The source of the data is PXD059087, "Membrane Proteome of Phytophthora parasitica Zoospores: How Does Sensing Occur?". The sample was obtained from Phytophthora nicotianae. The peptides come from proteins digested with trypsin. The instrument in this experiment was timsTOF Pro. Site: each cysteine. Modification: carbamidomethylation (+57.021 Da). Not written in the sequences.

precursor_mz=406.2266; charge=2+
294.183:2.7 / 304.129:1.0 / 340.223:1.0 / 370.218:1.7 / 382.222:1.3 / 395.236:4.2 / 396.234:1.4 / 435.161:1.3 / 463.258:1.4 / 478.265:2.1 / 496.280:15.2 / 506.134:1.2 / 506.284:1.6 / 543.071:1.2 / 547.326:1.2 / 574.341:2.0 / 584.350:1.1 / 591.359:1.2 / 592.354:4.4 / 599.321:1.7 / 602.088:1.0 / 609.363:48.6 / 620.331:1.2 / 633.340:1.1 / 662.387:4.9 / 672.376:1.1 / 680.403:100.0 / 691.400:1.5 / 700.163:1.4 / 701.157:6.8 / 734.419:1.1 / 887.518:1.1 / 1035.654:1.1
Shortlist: {"MALTTFK": 0.99}
PTMs: none
Chemical formula: C37H62N8O10S
Calculated mass: 810.4310 Da
Error: +9.5 ppm
Bonds covered: 5 of 6
Observed mass: 810.439 Da
Order not fixed by the main ion series: F6-K7
Peak labels: 294.183 is y2, 395.236 is y3, 463.258 is int(LTTF), 478.265 is y4-18, 496.280 is y4, 591.359 is y5-18, 609.363 is y5, 662.387 is y6-18, 680.403 is y6